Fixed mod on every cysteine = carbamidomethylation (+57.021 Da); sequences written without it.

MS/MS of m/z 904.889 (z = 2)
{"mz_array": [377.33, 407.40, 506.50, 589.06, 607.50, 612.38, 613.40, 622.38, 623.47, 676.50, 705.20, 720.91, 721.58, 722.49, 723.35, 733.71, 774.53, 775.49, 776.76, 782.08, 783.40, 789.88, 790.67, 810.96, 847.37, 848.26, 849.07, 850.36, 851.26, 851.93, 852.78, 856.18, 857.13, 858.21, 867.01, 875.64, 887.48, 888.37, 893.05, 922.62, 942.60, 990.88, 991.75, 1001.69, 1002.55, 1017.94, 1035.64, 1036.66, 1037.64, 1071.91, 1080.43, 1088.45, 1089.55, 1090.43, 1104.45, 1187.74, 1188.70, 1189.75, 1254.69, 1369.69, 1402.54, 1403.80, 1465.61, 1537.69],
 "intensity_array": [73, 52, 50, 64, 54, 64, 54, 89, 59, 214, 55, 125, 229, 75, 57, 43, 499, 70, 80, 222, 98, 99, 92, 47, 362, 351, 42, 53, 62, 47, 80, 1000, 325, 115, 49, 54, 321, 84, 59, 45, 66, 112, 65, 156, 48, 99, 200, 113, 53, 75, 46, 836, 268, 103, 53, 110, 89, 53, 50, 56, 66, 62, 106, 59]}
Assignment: VFCSQVSNLS[Phospho]TEMAR
Confidence: fair, 70%
Other candidates: VFCSQVSNLST[Phospho]EMAR [speculative, 25%]
These differ only in where the modification sits.
From protein: Enhancer of mRNA-decapping protein 4 (VCS, Q9LTT8) | Species: Arabidopsis thaliana | Neutral mass: 1807.763 Da
Assignments for the first candidate: 377.33 (y3) | 407.40 (b3) | 506.50 (y4) | 607.50 (y5) | 622.38 (b5) | 676.50 (y6-H3PO4) | 721.58 (b6) | 722.49 (b6 isotope) | 774.53 (y6) | 775.49 (y6 isotope) | 782.08 (y13 2+) | 856.18 (precursor-H3PO4 2+) | 887.48 (y7) | 888.37 (y7 isotope) | 922.62 (b8) | 1001.69 (y8) | 1002.55 (y8 isotope) | 1035.64 (b9) | 1036.66 (b9 isotope) | 1088.45 (y9) | 1104.45 (b10-H3PO4) | 1187.74 (y10) | 1188.70 (y10 isotope) | 1465.61 (b13-H3PO4)

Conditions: Organism of origin: Arabidopsis thaliana. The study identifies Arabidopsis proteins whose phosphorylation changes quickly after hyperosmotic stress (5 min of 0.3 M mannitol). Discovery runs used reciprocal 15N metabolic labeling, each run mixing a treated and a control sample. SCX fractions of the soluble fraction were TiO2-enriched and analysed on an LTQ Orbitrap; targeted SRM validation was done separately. Experimental condition: strain: Columbia-0; genotype: wild type; time: 10 d growth, 5 min treatment; medium: modified Murashige and Skoog liquid medium with 1% sucrose; extract: soluble fraction, phosphopeptides enriched by TiO2; fraction: SCX fraction 5. Recorded on LTQ Orbitrap. Fragment m/z values are accurate only to about 0.5.